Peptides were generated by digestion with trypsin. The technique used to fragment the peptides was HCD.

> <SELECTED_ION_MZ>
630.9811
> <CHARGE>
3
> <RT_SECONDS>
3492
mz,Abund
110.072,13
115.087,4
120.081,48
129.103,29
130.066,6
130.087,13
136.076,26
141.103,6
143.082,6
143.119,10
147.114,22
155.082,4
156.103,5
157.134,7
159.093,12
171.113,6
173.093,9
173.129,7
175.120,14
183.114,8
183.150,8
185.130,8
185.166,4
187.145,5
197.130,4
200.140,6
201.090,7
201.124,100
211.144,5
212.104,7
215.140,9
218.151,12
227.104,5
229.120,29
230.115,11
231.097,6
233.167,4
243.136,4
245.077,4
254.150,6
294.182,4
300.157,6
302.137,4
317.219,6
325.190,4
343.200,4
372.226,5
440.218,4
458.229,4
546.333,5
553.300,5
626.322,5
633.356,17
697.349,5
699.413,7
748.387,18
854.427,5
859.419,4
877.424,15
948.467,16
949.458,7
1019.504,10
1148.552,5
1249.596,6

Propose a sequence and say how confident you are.
DIAGTLATEAAEDSTQVAK, 99%

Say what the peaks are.
y1+ 147.114 | y2+ 218.151 | y3+ 317.219 | y5+ 546.333 | y6+ 633.356 | y7+ 748.387 | y8+ 877.424 | y9+ 948.467 | y10+ 1019.504 | y11+ 1148.552 | y12+ 1249.596 | b2+ 229.120 | b3+ 300.157 | b5+ 458.229 | y1-H2O+ 129.103 | y1-NH3+ 130.087 | y2-H2O+ 200.140 | y8-H2O+ 859.419 | b5-H2O+ 440.218 | b6-H2O+ 553.300 | b9-H2O+ 854.427 | a2+ 201.124 | AA-CO internal 115.087 | AA internal 143.082 | VA-CO internal 143.119 | AT-H2O internal 155.082 | IA-CO internal 157.134 | VA internal 171.113 | AT internal 173.093 | IA internal 185.130 | TL-CO internal 187.145 | TL-H2O internal 197.130 | EA internal 201.090 | TQ-H2O internal 212.104 | TL internal 215.140 | TQ internal 230.115 | TE internal 231.097 | ED internal 245.077 | ATE internal 302.137 | IAGT internal 343.200

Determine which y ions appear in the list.
y1, y2, y3, y5, y6, y7, y8, y9, y10, y11 and y12.

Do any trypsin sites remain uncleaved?
No.

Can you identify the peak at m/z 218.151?
m/z: 218.151 | Ion: y2+ | Description: the last 2 residues (AK), charge 1+